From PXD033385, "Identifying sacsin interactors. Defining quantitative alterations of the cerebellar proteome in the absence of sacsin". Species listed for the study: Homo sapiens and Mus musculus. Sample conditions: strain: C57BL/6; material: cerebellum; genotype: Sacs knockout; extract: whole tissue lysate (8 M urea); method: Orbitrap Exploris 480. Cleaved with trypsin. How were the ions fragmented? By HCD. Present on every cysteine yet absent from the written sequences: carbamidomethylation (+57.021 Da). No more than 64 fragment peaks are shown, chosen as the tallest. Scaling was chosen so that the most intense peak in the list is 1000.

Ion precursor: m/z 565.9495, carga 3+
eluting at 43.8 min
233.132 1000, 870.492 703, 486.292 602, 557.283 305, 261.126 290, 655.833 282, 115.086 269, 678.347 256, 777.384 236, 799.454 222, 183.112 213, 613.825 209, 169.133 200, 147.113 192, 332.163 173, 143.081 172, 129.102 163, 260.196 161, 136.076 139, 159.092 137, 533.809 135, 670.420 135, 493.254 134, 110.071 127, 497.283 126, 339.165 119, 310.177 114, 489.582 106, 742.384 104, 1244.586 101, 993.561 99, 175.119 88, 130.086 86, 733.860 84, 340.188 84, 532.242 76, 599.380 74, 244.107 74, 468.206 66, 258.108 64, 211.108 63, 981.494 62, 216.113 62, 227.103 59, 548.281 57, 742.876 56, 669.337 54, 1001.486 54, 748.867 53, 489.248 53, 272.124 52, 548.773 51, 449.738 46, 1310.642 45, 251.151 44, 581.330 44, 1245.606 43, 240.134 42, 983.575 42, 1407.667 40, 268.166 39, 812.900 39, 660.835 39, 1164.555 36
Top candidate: AAGWSELSERDAIYK
Posterior probability: 0.99
Not ruled out: none close
Monoisotopic mass: 1694.8264 Da; Bond coverage: 7 of 14; Residues the ladder does not order: S5-L7, S8-I13
Assignments:
m/z 115.086: a2
m/z 129.102: y1-H2O
m/z 130.086: y1-NH3
m/z 136.076: imm. Y
m/z 143.081: b2
m/z 147.113: y1
m/z 159.092: imm. W
m/z 310.177: y2
m/z 655.833: y11++
m/z 748.867: y12++
m/z 777.384: y13++
m/z 812.900: y14++
m/z 981.494: y8
m/z 1310.642: y11
Probably co-isolated: M(ox)IAEAIPELK (2+, m/z 565.81): y2 260.196, b2 261.126, b3 332.163, y4 486.292, b5 532.242, y5 599.380, b7 742.384, y7 799.454, y8 870.492, y9 983.575